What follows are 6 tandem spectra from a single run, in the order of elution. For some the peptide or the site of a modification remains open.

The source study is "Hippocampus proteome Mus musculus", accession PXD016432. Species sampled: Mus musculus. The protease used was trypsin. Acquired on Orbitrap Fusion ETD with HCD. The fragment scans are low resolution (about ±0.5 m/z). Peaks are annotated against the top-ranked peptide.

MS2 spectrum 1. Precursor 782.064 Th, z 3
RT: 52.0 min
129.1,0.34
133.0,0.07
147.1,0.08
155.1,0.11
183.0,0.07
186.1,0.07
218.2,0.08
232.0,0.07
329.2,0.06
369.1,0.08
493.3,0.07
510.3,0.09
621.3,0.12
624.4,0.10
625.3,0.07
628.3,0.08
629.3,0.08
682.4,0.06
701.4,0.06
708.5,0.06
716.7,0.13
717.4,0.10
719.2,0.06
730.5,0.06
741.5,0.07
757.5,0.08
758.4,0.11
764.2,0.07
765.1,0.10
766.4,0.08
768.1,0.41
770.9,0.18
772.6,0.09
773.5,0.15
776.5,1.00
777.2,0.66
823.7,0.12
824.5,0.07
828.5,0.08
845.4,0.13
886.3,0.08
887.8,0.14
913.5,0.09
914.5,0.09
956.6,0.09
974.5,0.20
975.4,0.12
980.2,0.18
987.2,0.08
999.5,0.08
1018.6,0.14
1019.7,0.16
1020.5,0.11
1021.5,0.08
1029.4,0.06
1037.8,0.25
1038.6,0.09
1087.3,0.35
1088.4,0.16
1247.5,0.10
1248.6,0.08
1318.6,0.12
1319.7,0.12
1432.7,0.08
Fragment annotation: {"y(1)-H2O": 129.1, "y(1)": 147.1, "y(2)": 218.2, "y(3)-NH3": 329.2, "b(3)-NH3": 369.1, "y(4)": 493.3, "y(5)": 621.3, "y(10)^2+": 624.4, "b(6)-NH3": 682.4, "y(12)^2+": 716.7, "y(6)": 758.4, "p-H2O^3+": 776.5, "y(14)^2+": 823.7, "y(7)": 845.4, "y(15)^2+": 887.8, "b(8)": 913.5, "y(8)": 974.5, "y(8) isotope": 975.4, "y(17)^2+": 980.2, "y(18)^2+": 1037.8, "y(19)^2+": 1087.3, "y(10)": 1247.5, "y(10) isotope": 1248.6, "y(11)": 1318.6, "y(11) isotope": 1319.7}
Proposed peptides:
- [Carbamyl]-KVDGQQTIIAC[Carbamidomethyl]IESHQFQAK | about even
- K[Carbamyl]VDGQQTIIAC[Carbamidomethyl]IESHQFQAK | about even
The doubt is over which residue is modified.
Measured neutral mass: 2343.170 Da

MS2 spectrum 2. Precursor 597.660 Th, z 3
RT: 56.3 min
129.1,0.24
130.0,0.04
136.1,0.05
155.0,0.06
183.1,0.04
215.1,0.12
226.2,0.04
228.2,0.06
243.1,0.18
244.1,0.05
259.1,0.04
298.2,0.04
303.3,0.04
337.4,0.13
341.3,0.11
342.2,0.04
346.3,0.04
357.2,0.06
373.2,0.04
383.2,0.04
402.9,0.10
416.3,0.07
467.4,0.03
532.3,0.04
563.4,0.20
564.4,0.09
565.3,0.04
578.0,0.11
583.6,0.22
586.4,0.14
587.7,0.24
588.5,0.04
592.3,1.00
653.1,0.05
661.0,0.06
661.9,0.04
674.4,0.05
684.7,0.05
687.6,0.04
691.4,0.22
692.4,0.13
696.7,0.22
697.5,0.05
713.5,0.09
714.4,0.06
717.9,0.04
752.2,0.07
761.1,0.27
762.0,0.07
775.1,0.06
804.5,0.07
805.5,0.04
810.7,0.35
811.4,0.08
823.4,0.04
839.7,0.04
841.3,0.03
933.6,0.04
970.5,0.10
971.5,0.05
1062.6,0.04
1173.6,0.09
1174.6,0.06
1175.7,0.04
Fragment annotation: {"y(1)-H2O": 129.1, "b(2)^2+": 136.1, "a(2)": 243.1, "y(2)": 303.3, "y(5)^2+": 346.3, "b(3)-NH3": 383.2, "y(6)^2+": 402.9, "y(3)": 416.3, "y(7)^2+": 467.4, "y(4)": 563.4, "y(4) isotope": 564.4, "y(10)^2+": 653.1, "y(5)-NH3": 674.4, "y(5)": 691.4, "y(5) isotope": 692.4, "y(11)^2+": 696.7, "y(12)^2+": 761.1, "y(6)": 804.5, "y(6) isotope": 805.5, "y(13)^2+": 810.7, "y(7)": 933.6, "y(8)": 1062.6, "y(9)-H2O": 1173.6}
Proposed peptides:
- [Carbamyl]-KVESLEEEIQFLRK | more likely than not
- K[Carbamyl]VESLEEEIQFLRK | less likely
The doubt is over which residue is modified.
Measured neutral mass: 1789.958 Da

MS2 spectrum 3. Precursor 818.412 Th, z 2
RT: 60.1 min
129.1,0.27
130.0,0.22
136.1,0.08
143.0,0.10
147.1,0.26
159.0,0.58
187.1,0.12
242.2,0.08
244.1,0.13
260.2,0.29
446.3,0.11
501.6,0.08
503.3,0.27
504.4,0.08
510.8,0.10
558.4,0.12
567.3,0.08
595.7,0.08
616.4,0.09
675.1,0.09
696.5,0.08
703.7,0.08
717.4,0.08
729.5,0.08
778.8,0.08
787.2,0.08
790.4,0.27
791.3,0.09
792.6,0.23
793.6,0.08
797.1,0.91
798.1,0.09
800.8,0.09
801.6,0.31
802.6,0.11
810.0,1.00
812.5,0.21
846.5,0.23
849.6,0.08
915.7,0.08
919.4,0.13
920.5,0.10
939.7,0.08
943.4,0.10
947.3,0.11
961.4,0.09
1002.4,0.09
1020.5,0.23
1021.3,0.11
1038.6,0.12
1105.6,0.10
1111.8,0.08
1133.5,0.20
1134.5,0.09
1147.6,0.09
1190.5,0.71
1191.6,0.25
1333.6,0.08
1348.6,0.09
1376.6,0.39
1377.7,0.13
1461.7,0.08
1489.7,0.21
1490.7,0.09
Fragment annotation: {"y(1)-H2O": 129.1, "y(1)": 147.1, "imm. W": 159.0, "y(2)-H2O": 242.2, "y(2)": 260.2, "y(3)": 446.3, "y(4)": 503.3, "y(4) isotope": 504.4, "b(8)^2+": 510.8, "b(4)-H2O or b(9)-H2O^2+": 558.4, "b(9)^2+": 567.3, "b(10)^2+": 595.7, "y(5)": 616.4, "y(6)": 717.4, "b(6)": 790.4, "b(6) isotope": 791.3, "y(7)": 846.5, "b(7)": 919.4, "y(8)": 961.4, "b(8)-H2O": 1002.4, "b(8)": 1020.5, "b(8) isotope": 1021.3, "a(9)": 1105.6, "b(9)": 1133.5, "b(9) isotope": 1134.5, "b(10)": 1190.5, "b(10) isotope": 1191.6, "a(11)": 1348.6, "b(11)": 1376.6, "b(11) isotope": 1377.7, "a(12)": 1461.7, "b(12)": 1489.7, "b(12) isotope": 1490.7}
Proposed peptides:
- [Carbamyl]-FNRDVDETIGWIK | more likely than not
Measured neutral mass: 1634.809 Da

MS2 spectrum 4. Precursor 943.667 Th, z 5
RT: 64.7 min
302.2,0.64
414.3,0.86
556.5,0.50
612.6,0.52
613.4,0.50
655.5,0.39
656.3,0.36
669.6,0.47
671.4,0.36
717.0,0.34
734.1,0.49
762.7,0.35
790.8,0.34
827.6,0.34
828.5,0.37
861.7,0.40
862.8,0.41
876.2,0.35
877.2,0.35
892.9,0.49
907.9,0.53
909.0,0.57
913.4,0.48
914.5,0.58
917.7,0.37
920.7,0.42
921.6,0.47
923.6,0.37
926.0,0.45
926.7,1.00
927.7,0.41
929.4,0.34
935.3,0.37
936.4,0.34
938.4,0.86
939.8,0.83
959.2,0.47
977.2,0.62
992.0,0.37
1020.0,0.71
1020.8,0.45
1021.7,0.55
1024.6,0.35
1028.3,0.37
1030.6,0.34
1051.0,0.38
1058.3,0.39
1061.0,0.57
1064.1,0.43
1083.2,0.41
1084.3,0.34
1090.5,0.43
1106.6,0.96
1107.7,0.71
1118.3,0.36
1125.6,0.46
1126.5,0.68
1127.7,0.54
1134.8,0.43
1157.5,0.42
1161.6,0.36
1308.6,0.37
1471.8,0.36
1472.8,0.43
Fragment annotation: {"b(9)^2+": 556.5, "b(11)^2+": 669.6, "b(12)^2+": 734.1, "b(13)^2+": 762.7, "y(23)^3+": 909.0, "p-H2O^5+": 939.8}
Proposed peptides:
- VLDFHHPHQLLEGMEGFNLELSDHPESLEQILVDC[Carbamidomethyl]RDTLK selected as M+3 | more likely than not
Measured neutral mass: 4713.299 Da (M+3 peak)

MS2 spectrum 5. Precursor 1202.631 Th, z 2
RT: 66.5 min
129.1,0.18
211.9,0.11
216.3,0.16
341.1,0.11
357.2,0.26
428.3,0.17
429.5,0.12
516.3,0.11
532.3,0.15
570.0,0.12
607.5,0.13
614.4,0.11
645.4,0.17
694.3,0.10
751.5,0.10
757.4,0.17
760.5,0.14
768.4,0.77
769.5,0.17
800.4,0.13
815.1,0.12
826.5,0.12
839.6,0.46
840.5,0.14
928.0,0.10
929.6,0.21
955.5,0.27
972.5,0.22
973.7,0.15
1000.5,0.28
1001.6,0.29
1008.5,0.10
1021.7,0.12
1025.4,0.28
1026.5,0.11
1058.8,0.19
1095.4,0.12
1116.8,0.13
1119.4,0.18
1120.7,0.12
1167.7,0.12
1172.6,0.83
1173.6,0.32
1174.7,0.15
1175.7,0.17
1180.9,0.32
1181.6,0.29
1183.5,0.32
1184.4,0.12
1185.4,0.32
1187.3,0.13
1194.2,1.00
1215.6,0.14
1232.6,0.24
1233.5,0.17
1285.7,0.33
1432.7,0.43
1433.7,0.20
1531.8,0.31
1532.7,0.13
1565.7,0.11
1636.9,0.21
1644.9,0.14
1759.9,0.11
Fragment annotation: {"y(1)-H2O": 129.1, "y(3)": 357.2, "y(4)": 428.3, "b(4)": 516.3, "b(5)": 645.4, "y(13)-H2O^2+": 757.4, "b(6)": 760.5, "y(7)": 768.4, "y(7) isotope": 769.5, "y(8)": 839.6, "y(8) isotope": 840.5, "b(8)-NH3": 955.5, "b(8)": 972.5, "b(8) isotope": 973.7, "y(9)-NH3": 1008.5, "y(9)": 1025.4, "y(9) isotope": 1026.5, "y(19)^2+": 1116.8, "b(9)": 1119.4, "y(10)": 1172.6, "y(10) isotope": 1173.6, "b(10)-NH3": 1215.6, "b(10)": 1232.6, "b(10) isotope": 1233.5, "y(11)": 1285.7, "y(12)": 1432.7, "y(12) isotope": 1433.7, "y(13)": 1531.8, "y(13) isotope": 1532.7, "b(12)": 1565.7, "b(13)": 1636.9, "y(14)": 1644.9, "y(15)": 1759.9}
Proposed peptides:
- [Carbamyl]-ESKKEDLVFIFWAPENAPLK | about even
- ESK[Carbamyl]KEDLVFIFWAPENAPLK | less likely
- ESKK[Carbamyl]EDLVFIFWAPENAPLK | less likely
The doubt is over which residue is modified.
Measured neutral mass: 2403.247 Da

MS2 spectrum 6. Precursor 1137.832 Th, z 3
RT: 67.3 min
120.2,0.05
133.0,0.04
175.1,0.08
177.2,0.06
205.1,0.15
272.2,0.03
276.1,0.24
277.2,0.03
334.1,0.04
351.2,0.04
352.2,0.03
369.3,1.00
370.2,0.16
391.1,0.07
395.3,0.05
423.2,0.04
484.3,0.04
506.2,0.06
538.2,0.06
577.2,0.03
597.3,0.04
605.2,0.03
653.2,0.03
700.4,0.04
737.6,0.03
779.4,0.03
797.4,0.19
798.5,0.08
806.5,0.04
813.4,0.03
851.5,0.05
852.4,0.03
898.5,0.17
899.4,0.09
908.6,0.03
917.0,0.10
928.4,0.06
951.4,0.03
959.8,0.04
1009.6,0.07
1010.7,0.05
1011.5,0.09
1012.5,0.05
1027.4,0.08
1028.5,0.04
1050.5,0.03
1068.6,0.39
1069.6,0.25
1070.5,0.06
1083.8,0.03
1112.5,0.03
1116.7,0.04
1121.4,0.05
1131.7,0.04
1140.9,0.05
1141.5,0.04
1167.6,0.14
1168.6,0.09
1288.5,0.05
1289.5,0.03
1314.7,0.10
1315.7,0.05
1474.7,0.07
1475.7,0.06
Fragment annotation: {"imm. F": 120.2, "y(1)": 175.1, "a(2)": 177.2, "b(2)": 205.1, "y(2)": 272.2, "b(3)": 276.1, "y(3)-H2O": 351.2, "y(3)": 369.3, "y(3) isotope": 370.2, "b(4)": 423.2, "y(4)": 484.3, "b(5)": 538.2, "y(5)": 597.3, "y(7)-H2O": 797.4, "y(7)-H2O isotope": 798.5, "b(7)": 813.4, "b(15)-H2O^2+": 851.5, "b(16)^2+": 917.0, "b(8)": 928.4, "b(9)": 1027.4, "b(9) isotope": 1028.5, "b(10)": 1141.5, "b(11)": 1288.5, "b(11) isotope": 1289.5}
Proposed peptides:
- GFAFDC[Carbamidomethyl]DDVNFTTDNLC[Carbamidomethyl]FVGLM[Carbamidomethyl]SMIDPPR | about even
- GFAFDC[Carbamidomethyl]DDVNFTTDNLC[Carbamidomethyl]FVGLMSM[Carbamidomethyl]IDPPR | less likely
The doubt is over which residue is modified.
Measured neutral mass: 3410.474 Da